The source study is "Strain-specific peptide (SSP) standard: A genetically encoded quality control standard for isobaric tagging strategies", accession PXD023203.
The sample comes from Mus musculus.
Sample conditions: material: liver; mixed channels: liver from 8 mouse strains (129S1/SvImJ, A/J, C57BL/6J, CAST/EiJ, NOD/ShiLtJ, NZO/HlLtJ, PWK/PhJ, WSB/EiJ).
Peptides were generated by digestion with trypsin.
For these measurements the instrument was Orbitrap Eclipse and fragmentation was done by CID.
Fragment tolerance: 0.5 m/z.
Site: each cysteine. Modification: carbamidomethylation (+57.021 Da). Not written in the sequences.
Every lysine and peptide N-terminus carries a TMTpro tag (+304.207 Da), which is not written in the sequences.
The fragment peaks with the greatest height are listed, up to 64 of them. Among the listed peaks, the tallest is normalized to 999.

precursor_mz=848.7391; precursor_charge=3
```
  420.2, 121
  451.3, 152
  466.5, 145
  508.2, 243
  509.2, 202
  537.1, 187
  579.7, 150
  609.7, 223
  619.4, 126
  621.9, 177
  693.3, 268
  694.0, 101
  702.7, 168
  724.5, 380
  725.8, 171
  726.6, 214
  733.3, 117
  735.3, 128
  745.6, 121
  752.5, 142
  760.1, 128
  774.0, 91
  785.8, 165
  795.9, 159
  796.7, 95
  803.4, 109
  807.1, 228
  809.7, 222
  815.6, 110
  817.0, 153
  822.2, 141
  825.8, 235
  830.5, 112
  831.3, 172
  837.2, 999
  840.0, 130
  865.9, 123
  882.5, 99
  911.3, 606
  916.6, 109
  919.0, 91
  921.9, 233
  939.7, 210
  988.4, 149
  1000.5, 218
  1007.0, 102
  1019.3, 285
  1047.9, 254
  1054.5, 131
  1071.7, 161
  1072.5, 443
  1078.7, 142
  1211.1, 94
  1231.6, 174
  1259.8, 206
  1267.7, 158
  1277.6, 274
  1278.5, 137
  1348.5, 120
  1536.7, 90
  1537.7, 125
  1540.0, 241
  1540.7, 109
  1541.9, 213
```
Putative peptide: SCSGVEFSTSGSS(fo)NTDTGK
Confidence: likely, 65%
Runners-up: SCSGVEFSTSGS(fo)SNTDTGK [long shot, 10%]; SCSGVEFSTS(fo)GSSNTDTGK [long shot, 5%]
The fragments leave the site open.
Source protein: Non-selective voltage-gated ion channel VDAC2 (Vdac2, Q60930); Protein positions: 47-65
Identified fragments under the best match:
mz,ion
609.7,y3
724.5,y4
825.8,y5
939.7,y6
1071.7,b7
1259.8,b9
702.7,b11^2+
911.3,b15^2+
1019.3,b17^2+
1047.9,b18^2+